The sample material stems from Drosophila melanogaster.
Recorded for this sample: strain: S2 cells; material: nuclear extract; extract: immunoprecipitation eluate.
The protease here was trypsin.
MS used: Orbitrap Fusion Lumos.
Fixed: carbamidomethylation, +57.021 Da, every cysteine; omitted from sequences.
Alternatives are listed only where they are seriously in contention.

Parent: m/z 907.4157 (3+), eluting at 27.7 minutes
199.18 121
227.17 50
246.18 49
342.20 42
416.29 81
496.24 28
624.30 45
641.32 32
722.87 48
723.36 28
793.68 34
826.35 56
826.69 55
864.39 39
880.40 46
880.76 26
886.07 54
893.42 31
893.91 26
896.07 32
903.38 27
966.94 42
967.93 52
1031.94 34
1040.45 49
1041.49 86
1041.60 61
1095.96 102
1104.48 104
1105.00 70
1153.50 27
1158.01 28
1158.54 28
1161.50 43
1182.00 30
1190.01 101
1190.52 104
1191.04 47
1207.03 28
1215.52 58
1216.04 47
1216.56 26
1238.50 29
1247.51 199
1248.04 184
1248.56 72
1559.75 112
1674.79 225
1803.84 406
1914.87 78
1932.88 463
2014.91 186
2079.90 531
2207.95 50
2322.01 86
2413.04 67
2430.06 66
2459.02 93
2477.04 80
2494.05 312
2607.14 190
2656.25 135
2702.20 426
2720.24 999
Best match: LLDGNQM(+15.99)EEDDNSSDVSRPADAVVK (0.99)
Mods: oxidation on M7
Elemental formula: C109H178N32O47S
Theoretical neutral mass: 2719.2243 Da
Mass error: +0.4 ppm
Matched intensity: 57%
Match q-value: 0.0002
Fragment matches: y19 (2079.90), y18 (1932.88), y17 (1803.84), y23 (2494.05), y16 (1674.79), y23(2+) (1247.51), y24 (2607.14), a2 (199.18), y15 (1559.75), y20(2+) (1104.48), y20-17(2+) (1095.96), y22(2+) (1190.01), y21 (2322.01), y4 (416.29), y23-17 (2477.04), y18-18 (1914.87), y23-64 (2430.06), y10 (1041.60), y23-64(2+) (1215.52), prec-64(3+) (886.07), y20 (2207.95), b2 (227.17), y19(2+) (1040.45), y2 (246.18), y14(2+) (722.87), b6-17 (624.30), y21(2+) (1161.50), y18(2+) (966.94), b3 (342.20), y22(3+) (793.68), y19-17(2+) (1031.94), b6 (641.32), y17-18(2+) (893.42), b5-17 (496.24), y22-64(2+) (1158.01), y17-17(2+) (893.91)